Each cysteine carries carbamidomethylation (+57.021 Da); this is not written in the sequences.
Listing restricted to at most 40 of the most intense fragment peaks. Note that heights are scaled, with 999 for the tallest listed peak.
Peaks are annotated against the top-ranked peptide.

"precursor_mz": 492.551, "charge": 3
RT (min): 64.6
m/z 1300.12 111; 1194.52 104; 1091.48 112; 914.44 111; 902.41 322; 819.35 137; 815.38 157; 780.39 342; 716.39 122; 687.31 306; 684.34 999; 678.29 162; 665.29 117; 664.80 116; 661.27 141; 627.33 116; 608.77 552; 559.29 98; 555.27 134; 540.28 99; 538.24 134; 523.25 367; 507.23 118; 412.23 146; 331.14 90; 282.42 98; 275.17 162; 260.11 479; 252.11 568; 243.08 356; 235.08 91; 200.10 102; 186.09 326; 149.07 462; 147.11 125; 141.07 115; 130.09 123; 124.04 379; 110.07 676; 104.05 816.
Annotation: 147.11 [y1 +K], 275.17 [y2 +Q], 412.23 [y3 +H], 540.28 [y4 +Q], 627.33 [y5 +S], 684.34 [y6 +G], 815.38 [y7 +M], 608.77 [y11++], 260.11 [b2 +MQ], 331.14 [b3 +A], 661.27 [b6 +SEN], 130.09 [y1-NH3], 523.25 [y4-NH3], 243.08 [b2-NH3], 200.10 [int(QA)], 104.05 [imm. M], 110.07 [imm. H]
Best hit: MQASENMGSQHQK (confident)
Intensity explained: 55%
Bonds covered: 9 of 12
Source protein: Peptide methionine sulfoxide reductase MsrA/MsrB (msrAB, O25011)
Organism: Helicobacter pylori
Neutral mass: 1474.631 Da
Cleavage: one end was not made by the enzyme

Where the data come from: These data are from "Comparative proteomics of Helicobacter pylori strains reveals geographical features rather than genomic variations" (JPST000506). Recorded for this sample: organism: Helicobacter pylori. Digest: trypsin.